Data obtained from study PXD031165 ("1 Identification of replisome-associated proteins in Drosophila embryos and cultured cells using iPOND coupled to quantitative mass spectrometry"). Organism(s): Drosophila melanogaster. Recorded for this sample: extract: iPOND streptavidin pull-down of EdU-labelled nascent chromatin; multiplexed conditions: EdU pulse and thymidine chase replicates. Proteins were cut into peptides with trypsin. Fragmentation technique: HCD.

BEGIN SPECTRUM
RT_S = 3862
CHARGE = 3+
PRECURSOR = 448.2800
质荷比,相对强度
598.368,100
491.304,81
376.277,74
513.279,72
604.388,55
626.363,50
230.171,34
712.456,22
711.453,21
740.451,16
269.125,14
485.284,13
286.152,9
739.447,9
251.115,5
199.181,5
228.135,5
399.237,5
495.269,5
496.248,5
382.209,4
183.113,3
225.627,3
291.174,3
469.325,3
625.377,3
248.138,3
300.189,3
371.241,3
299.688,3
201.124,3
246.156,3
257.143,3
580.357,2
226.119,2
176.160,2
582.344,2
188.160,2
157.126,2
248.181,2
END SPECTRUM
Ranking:
1. ERINLLLDK[TMT6plex] (prob. 99%)
Mods: a TMT 6/10/11-plex tag on K9; Monoisotopic mass: 1341.8183 Da; Precursor error: -0.1 ppm; Explained intensity: 86%; Bond coverage: 7 of 8; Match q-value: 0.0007; Protein match: Probable methylcrotonoyl-CoA carboxylase beta chain, mitochondrial (Mccc2, Q9V9A7); Protein positions: 84-92; Species: Drosophila melanogaster; Neutral mass: 1341.818 Da
Annotated peaks: {"376.277": "y_1", "491.304": "y_2", "246.156": "y_2²⁺", "604.388": "y_3", "286.152": "b_2", "399.237": "b_3", "513.279": "b_4", "257.143": "b_4²⁺", "626.363": "b_5", "739.447": "b_6", "269.125": "b_2-NH3", "382.209": "b_3-NH3", "495.269": "b_4-H2O", "496.248": "b_4-NH3", "248.138": "b_4-H2O²⁺", "371.241": "a_3", "485.284": "a_4", "598.368": "a_5", "711.453": "a_6", "228.135": "int IN", "230.171": "intact tag"}